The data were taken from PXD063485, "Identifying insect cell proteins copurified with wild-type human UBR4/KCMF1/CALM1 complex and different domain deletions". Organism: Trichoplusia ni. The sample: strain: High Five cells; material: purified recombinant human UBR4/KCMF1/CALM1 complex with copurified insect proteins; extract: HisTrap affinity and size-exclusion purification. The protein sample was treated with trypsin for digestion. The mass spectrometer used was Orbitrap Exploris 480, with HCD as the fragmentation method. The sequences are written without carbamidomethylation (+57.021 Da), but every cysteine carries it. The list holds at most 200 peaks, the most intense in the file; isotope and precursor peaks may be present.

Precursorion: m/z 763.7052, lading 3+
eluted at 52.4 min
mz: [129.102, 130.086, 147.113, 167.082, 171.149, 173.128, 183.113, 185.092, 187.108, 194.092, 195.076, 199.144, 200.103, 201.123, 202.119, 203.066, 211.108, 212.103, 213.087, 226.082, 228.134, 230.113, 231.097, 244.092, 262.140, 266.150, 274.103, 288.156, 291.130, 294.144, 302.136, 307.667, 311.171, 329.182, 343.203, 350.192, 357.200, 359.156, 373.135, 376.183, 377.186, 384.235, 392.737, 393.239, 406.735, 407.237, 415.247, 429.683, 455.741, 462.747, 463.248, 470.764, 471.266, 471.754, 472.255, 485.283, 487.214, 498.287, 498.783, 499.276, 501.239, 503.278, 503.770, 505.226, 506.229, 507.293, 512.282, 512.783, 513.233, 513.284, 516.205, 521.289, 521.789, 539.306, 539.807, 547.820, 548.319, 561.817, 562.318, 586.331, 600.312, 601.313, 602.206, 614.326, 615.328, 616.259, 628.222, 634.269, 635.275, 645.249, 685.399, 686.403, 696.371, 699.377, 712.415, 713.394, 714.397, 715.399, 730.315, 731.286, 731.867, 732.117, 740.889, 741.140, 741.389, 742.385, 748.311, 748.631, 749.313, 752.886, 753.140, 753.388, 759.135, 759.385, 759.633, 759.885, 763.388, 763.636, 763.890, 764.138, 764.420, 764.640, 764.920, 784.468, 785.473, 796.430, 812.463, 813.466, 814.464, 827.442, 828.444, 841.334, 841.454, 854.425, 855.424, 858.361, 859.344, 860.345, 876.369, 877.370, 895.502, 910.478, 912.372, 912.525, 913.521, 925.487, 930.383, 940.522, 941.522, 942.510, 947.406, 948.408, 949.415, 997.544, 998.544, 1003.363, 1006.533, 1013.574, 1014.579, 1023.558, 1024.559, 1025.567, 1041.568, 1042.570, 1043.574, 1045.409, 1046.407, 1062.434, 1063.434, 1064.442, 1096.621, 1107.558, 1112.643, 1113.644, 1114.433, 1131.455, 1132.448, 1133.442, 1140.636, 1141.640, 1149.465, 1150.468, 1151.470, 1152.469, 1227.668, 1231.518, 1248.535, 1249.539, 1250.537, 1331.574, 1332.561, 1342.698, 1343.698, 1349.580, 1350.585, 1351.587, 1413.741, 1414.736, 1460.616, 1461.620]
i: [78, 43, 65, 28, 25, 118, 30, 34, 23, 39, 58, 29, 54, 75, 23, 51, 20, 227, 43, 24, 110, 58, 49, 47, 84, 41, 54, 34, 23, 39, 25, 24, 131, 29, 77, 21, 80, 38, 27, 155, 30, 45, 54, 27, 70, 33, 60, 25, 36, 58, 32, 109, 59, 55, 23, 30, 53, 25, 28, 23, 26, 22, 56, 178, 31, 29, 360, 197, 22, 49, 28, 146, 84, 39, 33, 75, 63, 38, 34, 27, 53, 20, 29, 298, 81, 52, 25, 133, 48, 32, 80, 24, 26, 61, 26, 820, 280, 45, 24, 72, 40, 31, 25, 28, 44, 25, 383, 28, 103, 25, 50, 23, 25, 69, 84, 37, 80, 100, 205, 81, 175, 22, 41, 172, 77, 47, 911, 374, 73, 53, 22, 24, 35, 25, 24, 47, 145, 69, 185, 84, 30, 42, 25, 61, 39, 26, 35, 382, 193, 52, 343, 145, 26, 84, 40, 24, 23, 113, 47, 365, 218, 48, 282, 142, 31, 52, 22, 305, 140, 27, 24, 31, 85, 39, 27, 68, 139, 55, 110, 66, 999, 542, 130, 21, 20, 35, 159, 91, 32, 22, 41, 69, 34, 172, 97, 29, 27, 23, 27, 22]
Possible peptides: {"INRTEVVQTVSDAQNEENDK": "very high, 99%"}
Modifications: none
Molecular formula: C92H153N29O39
Monoisotopic mass: 2288.0880 Da
Bond coverage: 18 of 19
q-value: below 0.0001
Source protein: Zinc finger CCHC domain-containing protein 8 homolog (LOC113491755, A0A7E5V8V2)
Protein positions: 33-52
Protein's organism: Trichoplusia ni
Neutral mass: 2288.094 Da
Order taken from the database: I1-N2
Ion assignments:
  129.102 y1-H2O
  130.086 y1-NH3
  147.113 y1
  171.149 int VV-CO
  173.128 int TV-CO
  183.113 int TV-H2O
  187.108 int VS
  199.144 int VV
  200.103 int AQ
  201.123 int TV
  202.119 int QT-CO
  203.066 int SD
  211.108 b2-NH3
  212.103 int QT-H2O
  213.087 int TE-H2O
  226.082 int NE-H2O
  228.134 b2
  230.113 int QT
  231.097 int TE
  244.092 int NE
  262.140 y2
  274.103 int SDA
  288.156 int TVS
  302.136 int VSD
  307.667 b5^2+
  311.171 int VQT-H2O
  329.182 int VQT
  357.200 b6^2+
  359.156 y3-NH3
  373.135 int NEE
  376.183 y3
  377.186 y3 M+1
  384.235 b3
  406.735 b7^2+
  407.237 b7^2+ M+1
  429.683 y7-H2O^2+
  470.764 b8^2+
  471.266 b8^2+ M+1
  485.283 b4
  487.214 y4-H2O
  501.239 int NRTE
  505.226 y4
  506.229 y4 M+1
  512.282 b9-H2O^2+
  512.783 b9-H2O^2+ M+1
  513.284 b9-H2O^2+ M+2
  521.289 b9^2+
  521.789 b9^2+ M+1
  561.817 b10-H2O^2+
  562.318 b10-H2O^2+ M+1
  586.331 a5
  614.326 b5
  615.328 b5 M+1
  616.259 y5-H2O
  634.269 y5
  635.275 y5 M+1
  685.399 a6
  686.403 a6 M+1
  696.371 b6-NH3
  713.394 b6
  714.397 b6 M+1
  715.399 b6 M+2
  731.286 y6-NH3
  748.311 y6
  749.313 y6 M+1
  784.468 a7
  785.473 a7 M+1
  812.463 b7
  813.466 b7 M+1
  814.464 b7 M+2
  858.361 y7-H2O
  859.344 y7-NH3
  860.345 y7-NH3 M+1
  876.369 y7
  877.370 y7 M+1
  912.525 a8
  913.521 a8 M+1
  930.383 y8-NH3
  940.522 b8
  941.522 b8 M+1
  947.406 y8
  948.408 y8 M+1
  949.415 y8 M+2
  1013.574 a9
  1014.579 a9 M+1
  1023.558 b9-H2O
  1024.559 b9-H2O M+1
  1025.567 b9-H2O M+2
  1041.568 b9
  1042.570 b9 M+1
  1043.574 b9 M+2
  1045.409 y9-NH3
  1046.407 y9-NH3 M+1
  1062.434 y9
  1063.434 y9 M+1
  1064.442 y9 M+2
  1112.643 a10
  1113.644 a10 M+1
  1131.455 y10-H2O
  1132.448 y10-NH3
  1133.442 y10-NH3 M+1
  1140.636 b10
  1141.640 b10 M+1
  1149.465 y10
  1150.468 y10 M+1
  1151.470 y10 M+2
  1152.469 y10 M+3
  1227.668 b11
  1231.518 y11-NH3
  1248.535 y11
  1249.539 y11 M+1
  1250.537 y11 M+2
  1331.574 y12-H2O
  1332.561 y12-NH3
  1342.698 b12
  1343.698 b12 M+1
  1349.580 y12
  1350.585 y12 M+1
  1351.587 y12 M+2
  1413.741 b13
  1414.736 b13 M+1
  1460.616 y13-NH3
  1461.620 y13-NH3 M+1